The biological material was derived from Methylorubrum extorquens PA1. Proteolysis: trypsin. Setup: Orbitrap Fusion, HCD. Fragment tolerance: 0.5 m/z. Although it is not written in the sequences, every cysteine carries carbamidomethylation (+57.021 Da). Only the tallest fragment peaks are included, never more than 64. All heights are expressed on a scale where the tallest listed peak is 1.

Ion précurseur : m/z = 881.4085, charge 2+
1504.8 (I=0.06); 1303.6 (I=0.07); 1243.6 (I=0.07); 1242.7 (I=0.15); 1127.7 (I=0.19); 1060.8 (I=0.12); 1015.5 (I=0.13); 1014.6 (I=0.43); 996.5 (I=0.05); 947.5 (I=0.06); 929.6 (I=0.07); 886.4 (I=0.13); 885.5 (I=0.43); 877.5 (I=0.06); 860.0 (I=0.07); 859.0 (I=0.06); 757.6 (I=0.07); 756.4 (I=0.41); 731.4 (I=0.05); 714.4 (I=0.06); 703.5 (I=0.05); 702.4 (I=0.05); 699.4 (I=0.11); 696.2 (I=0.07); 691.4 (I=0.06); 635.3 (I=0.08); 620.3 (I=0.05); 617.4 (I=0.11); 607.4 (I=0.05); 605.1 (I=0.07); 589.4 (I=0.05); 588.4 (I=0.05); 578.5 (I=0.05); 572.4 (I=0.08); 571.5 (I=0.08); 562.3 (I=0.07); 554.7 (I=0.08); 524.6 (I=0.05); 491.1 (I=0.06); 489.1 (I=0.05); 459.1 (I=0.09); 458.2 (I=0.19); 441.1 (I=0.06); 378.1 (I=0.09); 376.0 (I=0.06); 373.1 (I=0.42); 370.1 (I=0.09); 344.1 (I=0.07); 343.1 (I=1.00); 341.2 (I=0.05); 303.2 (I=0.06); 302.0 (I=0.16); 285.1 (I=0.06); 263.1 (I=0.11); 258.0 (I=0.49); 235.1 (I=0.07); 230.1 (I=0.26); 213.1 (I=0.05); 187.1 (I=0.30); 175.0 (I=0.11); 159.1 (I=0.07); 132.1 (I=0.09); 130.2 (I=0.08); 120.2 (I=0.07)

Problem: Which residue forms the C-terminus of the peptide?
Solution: R, arginine.

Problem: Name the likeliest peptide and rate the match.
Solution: AWDFDLEEGQLDPAR
Reliability: firm

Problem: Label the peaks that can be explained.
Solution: 120.2 imm. F, 159.1 imm. W, 175.0 y1, 230.1 a2, 258.0 b2, 343.1 y3, 373.1 b3, 441.1 y4-NH3, 458.2 y4, 571.5 y5, 607.4 a5, 617.4 b5-H2O, 635.3 b5, 699.4 y6, 756.4 y7, 757.6 y7 isotope, 877.5 b7, 885.5 y8, 886.4 y8 isotope, 996.5 y9-H2O, 1014.6 y9, 1015.5 y9 isotope, 1127.7 y10, 1242.7 y11, 1243.6 y11 isotope, 1504.8 y13